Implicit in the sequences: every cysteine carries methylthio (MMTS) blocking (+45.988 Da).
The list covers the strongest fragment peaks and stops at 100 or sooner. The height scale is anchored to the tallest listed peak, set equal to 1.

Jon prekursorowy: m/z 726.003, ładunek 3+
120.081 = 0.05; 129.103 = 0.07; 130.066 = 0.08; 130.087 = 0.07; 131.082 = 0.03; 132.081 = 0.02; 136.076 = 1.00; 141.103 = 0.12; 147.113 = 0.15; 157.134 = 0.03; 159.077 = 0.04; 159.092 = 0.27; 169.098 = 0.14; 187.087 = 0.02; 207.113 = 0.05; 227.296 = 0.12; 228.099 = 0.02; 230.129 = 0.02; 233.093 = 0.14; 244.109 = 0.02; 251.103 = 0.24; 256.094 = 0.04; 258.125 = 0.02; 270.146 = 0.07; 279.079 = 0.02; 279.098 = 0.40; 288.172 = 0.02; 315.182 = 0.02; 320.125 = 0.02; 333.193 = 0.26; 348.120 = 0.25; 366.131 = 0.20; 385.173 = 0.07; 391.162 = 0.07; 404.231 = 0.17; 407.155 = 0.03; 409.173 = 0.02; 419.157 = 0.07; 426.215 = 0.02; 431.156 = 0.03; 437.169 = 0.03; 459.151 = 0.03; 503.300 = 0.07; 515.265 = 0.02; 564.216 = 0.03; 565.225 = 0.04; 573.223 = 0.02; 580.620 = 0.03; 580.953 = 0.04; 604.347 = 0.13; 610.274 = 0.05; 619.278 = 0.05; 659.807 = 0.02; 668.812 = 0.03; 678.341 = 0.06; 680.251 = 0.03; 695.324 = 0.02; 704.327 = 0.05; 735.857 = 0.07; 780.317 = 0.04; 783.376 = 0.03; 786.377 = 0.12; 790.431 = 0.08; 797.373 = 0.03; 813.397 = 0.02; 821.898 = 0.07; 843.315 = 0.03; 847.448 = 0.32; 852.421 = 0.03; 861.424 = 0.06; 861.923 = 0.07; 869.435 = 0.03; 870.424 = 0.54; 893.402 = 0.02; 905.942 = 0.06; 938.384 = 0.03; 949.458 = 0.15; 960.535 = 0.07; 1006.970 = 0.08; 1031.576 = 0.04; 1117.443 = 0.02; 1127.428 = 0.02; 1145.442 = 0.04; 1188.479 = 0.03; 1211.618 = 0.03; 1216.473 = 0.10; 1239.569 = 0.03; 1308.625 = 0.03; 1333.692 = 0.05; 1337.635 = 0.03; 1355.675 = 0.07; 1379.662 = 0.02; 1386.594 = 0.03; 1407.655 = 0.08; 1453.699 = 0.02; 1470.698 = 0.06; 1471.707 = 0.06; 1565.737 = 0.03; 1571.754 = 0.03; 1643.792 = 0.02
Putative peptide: YDSAPATDGSGTALGWTVAWK and a sodium ion in place of a proton (+21.982 Da), position not fixed by the fragments [strong, 90%]
Matched peaks: 129.103 y1-H2O, 130.087 y1-NH3, 131.082 int. SA-CO, 136.076 Imm-Y, 141.103 int. AP-CO, 147.113 y1, 159.077 int. SA, 159.092 Imm-W, 169.098 int. AP, 230.129 int. AW-CO, 244.109 int. GW, 251.103 a2, 258.125 int. AW, 270.146 int. PAT, 279.098 b2, 315.182 y2-H2O, 333.193 y2, 348.120 b3-H2O, 366.131 b3, 404.231 y3, 407.155 int. PATD[Cation:Na], 409.173 a4, 419.157 b4-H2O, 437.169 b4, 503.300 y4, 604.347 y5, 735.857 y14(2+), 786.377 y15(2+), 790.431 y6, 821.898 y16(2+), 843.315 b8, 847.448 y7, 861.424 y17-H2O(2+), 861.923 y17-H2O(2+) iso1, 870.424 y17(2+), 905.942 y18(2+), 949.458 y19(2+), 960.535 y8, 1006.970 y20(2+), 1031.576 y9, 1117.443 a12, 1127.428 b12-H2O, 1145.442 b12, 1188.479 a13, 1216.473 b13, 1333.692 y13, 1386.594 b15, 1470.698 y14, 1471.707 y14 iso1, 1571.754 y15

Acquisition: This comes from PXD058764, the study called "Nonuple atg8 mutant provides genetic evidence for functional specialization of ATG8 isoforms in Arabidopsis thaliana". Source species: Arabidopsis thaliana. Sample conditions: strain: Col-0; material: seedlings, 7-day-old; extract: streptavidin pull-down of biotinylated proteins, on-bead trypsin digest. Cleaved with trypsin. How were the spectra acquired? On Orbitrap Exploris 480, using HCD.